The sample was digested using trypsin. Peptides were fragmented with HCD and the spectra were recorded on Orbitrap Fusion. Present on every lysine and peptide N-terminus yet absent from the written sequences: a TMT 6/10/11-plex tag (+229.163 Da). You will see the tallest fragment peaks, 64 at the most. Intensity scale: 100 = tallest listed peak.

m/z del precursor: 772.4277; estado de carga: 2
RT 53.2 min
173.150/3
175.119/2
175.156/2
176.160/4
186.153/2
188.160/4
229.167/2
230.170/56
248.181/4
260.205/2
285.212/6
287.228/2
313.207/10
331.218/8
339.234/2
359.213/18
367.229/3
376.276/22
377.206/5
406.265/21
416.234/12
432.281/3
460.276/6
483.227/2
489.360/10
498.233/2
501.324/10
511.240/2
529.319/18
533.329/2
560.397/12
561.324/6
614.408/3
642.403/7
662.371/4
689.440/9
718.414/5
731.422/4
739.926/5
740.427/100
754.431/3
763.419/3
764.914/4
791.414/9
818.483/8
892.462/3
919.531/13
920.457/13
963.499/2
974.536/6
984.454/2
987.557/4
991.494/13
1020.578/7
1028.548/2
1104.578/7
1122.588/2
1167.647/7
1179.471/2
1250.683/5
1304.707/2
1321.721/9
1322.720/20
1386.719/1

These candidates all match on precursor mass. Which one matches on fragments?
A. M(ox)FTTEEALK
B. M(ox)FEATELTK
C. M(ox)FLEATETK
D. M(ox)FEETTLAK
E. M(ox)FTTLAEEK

Option A: M(ox)FTTEEALK. Count of matched b and y ions: 10 for A, 4 for B, 4 for C, 6 for D and 7 for E.

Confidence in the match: 99%
Fragment assignments:
| m/z | ion |
|---|---|
| 230.170 | intact tag |
| 376.276 | y1 |
| 377.206 | b1 |
| 460.276 | b2-CH4SO |
| 489.360 | y2 |
| 560.397 | y3 |
| 561.324 | b3-CH4SO |
| 662.371 | b4-CH4SO |
| 689.440 | y4 |
| 740.427 | prec-CH4SO²⁺ |
| 763.419 | prec-H2O²⁺ |
| 791.414 | b5-CH4SO |
| 818.483 | y5 |
| 919.531 | y6 |
| 920.457 | b6-CH4SO |
| 984.454 | b6 |
| 991.494 | b7-CH4SO |
| 1020.578 | y7 |
| 1104.578 | b8-CH4SO |
| 1167.647 | y8 |